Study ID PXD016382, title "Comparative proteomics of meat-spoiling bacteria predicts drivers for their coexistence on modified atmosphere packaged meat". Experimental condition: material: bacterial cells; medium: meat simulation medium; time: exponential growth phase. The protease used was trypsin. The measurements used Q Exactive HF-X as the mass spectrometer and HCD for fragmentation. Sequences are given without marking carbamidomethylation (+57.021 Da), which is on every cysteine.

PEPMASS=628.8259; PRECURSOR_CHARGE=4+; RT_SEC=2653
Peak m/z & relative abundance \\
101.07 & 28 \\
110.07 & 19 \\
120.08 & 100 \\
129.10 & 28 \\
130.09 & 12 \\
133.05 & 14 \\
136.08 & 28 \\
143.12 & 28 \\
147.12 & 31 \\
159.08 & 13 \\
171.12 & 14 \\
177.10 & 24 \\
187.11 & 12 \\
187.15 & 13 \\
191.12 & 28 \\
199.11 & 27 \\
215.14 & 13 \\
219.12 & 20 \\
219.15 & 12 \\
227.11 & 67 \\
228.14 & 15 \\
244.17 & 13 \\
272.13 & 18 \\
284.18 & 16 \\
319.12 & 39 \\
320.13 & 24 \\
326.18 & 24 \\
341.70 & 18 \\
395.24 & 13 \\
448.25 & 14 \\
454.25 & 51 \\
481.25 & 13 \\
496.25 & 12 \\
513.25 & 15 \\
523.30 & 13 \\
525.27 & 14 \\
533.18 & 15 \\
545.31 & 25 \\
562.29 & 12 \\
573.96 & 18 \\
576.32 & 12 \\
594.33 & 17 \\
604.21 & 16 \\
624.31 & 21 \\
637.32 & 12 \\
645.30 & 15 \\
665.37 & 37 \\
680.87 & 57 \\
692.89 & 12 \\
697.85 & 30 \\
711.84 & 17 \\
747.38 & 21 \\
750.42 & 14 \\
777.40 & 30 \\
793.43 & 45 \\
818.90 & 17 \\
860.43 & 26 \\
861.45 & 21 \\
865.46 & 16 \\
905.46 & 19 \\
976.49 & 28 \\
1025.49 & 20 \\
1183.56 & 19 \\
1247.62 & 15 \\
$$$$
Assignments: 101.07 Imm-Q, 110.07 Imm-H, 120.08 Imm-F, 129.10 y1-H2O, 130.09 y1-NH3, 136.08 Imm-Y, 147.12 y1, 215.14 a2, 272.13 int(GDV), 284.18 y2, 320.13 int(FGD), 326.18 int(PEV), 481.25 b4, 573.96 y15³⁺, 576.32 b5-H2O, 594.33 b5, 624.31 y11²⁺, 645.30 int(PEVFGD), 665.37 b6, 697.85 y12²⁺, 747.38 y13²⁺, 777.40 y6, 793.43 b7, 860.43 y15²⁺, 905.46 y7, 976.49 y8, 1247.62 y11
Top candidate: LEHTLAQPEVFGDVAQTQTYHK [confident]
Elemental formula: C112H170N30O36 | Calculated mass: 2511.2394 Da | Intensity explained: 47% | Bonds covered: 12 of 21 | Protein match: ABC transporter ATP-binding protein (CNY62_02695, A0A1D2L7Y9) | Observed mass: 2511.274 Da